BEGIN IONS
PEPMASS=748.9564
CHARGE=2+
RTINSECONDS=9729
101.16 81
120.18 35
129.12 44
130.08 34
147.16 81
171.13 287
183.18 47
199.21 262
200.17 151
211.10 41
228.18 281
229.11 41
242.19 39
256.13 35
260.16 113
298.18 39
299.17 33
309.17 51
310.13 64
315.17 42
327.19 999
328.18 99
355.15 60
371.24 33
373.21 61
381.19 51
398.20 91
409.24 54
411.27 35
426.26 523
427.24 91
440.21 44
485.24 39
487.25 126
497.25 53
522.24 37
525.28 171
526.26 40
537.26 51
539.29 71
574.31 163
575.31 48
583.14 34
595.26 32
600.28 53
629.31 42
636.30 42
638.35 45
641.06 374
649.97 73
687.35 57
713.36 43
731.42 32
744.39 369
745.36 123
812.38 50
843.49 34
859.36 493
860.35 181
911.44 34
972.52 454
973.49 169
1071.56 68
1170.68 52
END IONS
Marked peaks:
129.12	y1-18
147.16	y1
171.13	a2
199.21	b2
242.19	y2-18
260.16	y2
309.17	b3-18
310.13	b3-17
327.19	b3
355.15	y3-18
373.21	y3
398.20	a4
409.24	b4-17
426.26	b4
427.24	b4 13C
487.25	y4
497.25	a5
525.28	b5
526.26	b5 13C
574.31	y5
575.31	y5 13C
638.35	b6
641.06	y12-18^2
649.97	y12^2
687.35	y6
744.39	y7
745.36	y7 13C
859.36	y8
860.35	y8 13C
972.52	y9
973.49	y9 13C
1071.56	y10
1170.68	y11
Suggested sequence: VVQVVLDGLSNILK
Estimated probability: 0.99
Lower-ranked matches: none
Molecular formula: C68H121N17O20
Monoisotopic mass: 1495.8974 Da
Mass error: +0.6 ppm
Matched intensity: 77%
Bond coverage: 12 of 13
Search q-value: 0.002
From protein: Importin subunit alpha-3 (Kpna4, O35343)
Observed mass: 1495.898 Da

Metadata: The biological material was derived from Mus musculus. Proteolysis was carried out with trypsin. The data were collected using HCD fragmentation. Low-resolution MS/MS; allow 0.5 m/z on fragment masses.